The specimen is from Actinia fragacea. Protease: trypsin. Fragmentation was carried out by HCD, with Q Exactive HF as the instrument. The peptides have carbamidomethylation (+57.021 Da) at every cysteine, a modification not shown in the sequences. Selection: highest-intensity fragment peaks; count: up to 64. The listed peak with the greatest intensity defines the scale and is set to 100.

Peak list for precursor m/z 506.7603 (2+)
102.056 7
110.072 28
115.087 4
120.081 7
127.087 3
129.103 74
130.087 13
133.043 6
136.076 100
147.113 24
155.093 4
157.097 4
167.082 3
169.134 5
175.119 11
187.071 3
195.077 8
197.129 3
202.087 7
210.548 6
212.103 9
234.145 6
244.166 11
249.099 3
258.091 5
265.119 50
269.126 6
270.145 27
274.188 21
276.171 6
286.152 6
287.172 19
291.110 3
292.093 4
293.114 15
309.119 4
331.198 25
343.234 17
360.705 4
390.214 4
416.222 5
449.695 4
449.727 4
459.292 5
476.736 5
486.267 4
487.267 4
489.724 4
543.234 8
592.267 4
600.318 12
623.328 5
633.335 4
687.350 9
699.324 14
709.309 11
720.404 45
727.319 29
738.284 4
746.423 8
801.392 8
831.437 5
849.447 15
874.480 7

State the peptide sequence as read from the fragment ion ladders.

For the precursor at m/z 506.7603 in charge state 2+, the neutral mass is 1011.506 Da.

From a start of water plus a proton (19.018), the y ions read from the C-terminal end:
y1 147.113: +128.095 = K
y2 234.145: +87.032 = S
y3 331.198: +97.053 = P
y4 459.292: +128.094 = K
y 720.404: +261.112 = tentatively F + N, order unknown
y 849.447: +129.043 = E
From the last y ion up to MH+: 163.07 = Y

What the steps support is YE[gap 261.112]KPSK; they leave the rest open.

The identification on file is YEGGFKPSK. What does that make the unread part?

261.112: GGF, 261.111 by calculation
Its calculated mass is 1011.503 Da, and the precursor gives 1011.506.

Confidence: 99%
Peaks accounted for:
ion	m/z
E immonium	102.056
F immonium	120.081
y1-H2O	129.103
y1-NH3	130.087
Y immonium	136.076
y1	147.113
internal EG	187.071
y2	234.145
a2	265.119
internal FK	276.171
b2	293.114
y3	331.198
y7(2+)	360.705
internal GGFK	390.214
y8-H2O(2+)	416.222
y4	459.292
y7	720.404
y8-H2O	831.437
y8	849.447